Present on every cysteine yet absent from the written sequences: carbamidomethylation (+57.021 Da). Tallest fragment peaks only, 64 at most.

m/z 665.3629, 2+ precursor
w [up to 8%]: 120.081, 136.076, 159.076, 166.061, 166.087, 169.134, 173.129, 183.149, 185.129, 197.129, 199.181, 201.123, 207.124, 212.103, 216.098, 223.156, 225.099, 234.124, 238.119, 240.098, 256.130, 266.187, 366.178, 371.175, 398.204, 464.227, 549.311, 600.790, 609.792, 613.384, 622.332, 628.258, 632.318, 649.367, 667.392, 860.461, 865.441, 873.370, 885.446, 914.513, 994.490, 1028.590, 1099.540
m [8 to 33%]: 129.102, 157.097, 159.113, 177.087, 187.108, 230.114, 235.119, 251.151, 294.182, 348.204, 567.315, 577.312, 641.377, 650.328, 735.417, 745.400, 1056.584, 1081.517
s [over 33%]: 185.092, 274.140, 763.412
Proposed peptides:
  SVTQPHLPPVPSA (very strong, 99%)
Modifications: none | Monoisotopic mass: 1328.7089 Da | Error: +1.8 ppm | Matched intensity: 75% | Bonds covered: 7 of 12 | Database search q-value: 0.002 | Protein match: Uncharacterized protein ZK1073.1 (ZK1073.1, O02485) | Measured neutral mass: 1328.711 Da | Residues whose order the peaks leave open: S1-V2, T3-Q4, P5-H6, P9-V10, S12-A13
Fragment ions: 274.140 -> y(3), 763.412 -> b(7), 185.092 -> internal PS, 235.119 -> internal PH, 567.315 -> y(6), 735.417 -> a(7), 650.328 -> b(6), 159.113 -> a(2), 177.087 -> y(2), 187.108 -> b(2), 251.151 -> internal HL, 157.097 -> internal PS-CO, 348.204 -> internal PHL, 1056.584 -> b(10), 745.400 -> b(7)-H2O, 294.182 -> internal PPV, 230.114 -> internal TQ, 641.377 -> internal PHLPPV, 1028.590 -> a(10), 622.332 -> a(6), 256.130 -> y(3)-H2O, 207.124 -> internal PH-CO, 223.156 -> internal HL-CO, 464.227 -> internal TQPH, 169.134 -> internal PV-CO, 632.318 -> b(6)-H2O, 212.103 -> internal TQ-H2O, 197.129 -> internal PV, 201.123 -> internal VT, 914.513 -> y(9), 398.204 -> b(4)-H2O, 159.076 -> y(2)-H2O, 860.461 -> b(8), 173.129 -> internal VT-CO

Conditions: The sample is from Caenorhabditis elegans. Sample details: strain: syp-4::ha(ie29); gfp::cosa-1(meIs8); genotype: HA-tagged SYP-4, GFP-tagged COSA-1; material: meiotic nuclei from germline; time: young adult (48 hours after L1); medium: peptone-enriched nematode growth medium with E. coli OP50; treatment: bait: anti-HA antibody (SYP-4::HA); extract: anti-HA immunoprecipitation, in-gel digestion. Enzyme: chymotrypsin.